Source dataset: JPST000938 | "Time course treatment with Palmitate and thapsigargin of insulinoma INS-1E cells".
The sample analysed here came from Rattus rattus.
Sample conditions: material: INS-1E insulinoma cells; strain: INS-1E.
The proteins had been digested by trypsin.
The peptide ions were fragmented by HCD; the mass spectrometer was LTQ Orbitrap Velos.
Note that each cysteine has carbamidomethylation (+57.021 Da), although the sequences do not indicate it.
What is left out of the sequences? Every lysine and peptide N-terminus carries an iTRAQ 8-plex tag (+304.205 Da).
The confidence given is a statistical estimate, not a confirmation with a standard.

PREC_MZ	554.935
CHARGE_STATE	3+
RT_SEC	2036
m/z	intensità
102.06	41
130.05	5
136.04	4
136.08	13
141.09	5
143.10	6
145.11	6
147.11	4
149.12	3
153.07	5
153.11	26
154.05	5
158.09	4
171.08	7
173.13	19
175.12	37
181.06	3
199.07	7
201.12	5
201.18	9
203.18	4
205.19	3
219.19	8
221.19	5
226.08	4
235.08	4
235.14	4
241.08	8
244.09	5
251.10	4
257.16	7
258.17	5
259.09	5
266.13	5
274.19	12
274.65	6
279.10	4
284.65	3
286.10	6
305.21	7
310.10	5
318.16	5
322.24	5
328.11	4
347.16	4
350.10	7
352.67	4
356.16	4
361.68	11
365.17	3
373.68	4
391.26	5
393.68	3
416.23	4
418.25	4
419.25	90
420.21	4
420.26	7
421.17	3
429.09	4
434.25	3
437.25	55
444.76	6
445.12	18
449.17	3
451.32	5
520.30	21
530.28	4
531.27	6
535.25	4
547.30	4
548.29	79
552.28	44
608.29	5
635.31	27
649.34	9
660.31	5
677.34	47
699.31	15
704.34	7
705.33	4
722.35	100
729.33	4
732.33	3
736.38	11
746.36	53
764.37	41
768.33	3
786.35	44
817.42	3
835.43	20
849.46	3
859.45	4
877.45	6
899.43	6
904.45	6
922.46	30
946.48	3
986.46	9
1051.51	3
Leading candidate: NEESLSM(ox)DYVR
Match confidence: firm, 99%
Other possibilities: none
PTMs: oxidation on M7 | Elemental formula: C62[13C]7H111N18[15N]O26S | Monoisotopic mass: 1661.7874 Da | Share of listed intensity explained: 77% | Order not fixed by the main ion series: none
Peak assignments: 102.06 (imm. E); 136.08 (imm. Y); 158.09 (y1-NH3); 173.13 (SL-CO internal); 175.12 (y1); 201.12 (SL internal); 235.08 (SM(ox) internal); 241.08 (EE-H2O internal); 251.10 (DY-CO internal); 257.16 (y2-NH3); 259.09 (EE internal); 274.19 (y2); 279.10 (DY internal); 305.21 (cleaved tag); 350.10 (SM(ox)D internal); 361.68 (y6-CH4SO 2+); 391.26 (a1); 393.68 (y6 2+); 419.25 (b1); 420.26 (b1 isotope); 437.25 (y3); 520.30 (a2); 531.27 (b2-NH3); 535.25 (y4-NH3); 548.29 (b2); 552.28 (y4); 635.31 (y5-CH4SO); 649.34 (a3); 660.31 (b3-NH3); 677.34 (b3); 699.31 (y5); 722.35 (y6-CH4SO); 736.38 (a4); 746.36 (b4-H2O); 764.37 (b4); 768.33 (y6-H2O); 786.35 (y6); 835.43 (y7-CH4SO); 849.46 (a5); 859.45 (b5-H2O); 877.45 (b5); 899.43 (y7); 922.46 (y8-CH4SO); 946.48 (b6-H2O); 986.46 (y8); 1051.51 (y9-CH4SO)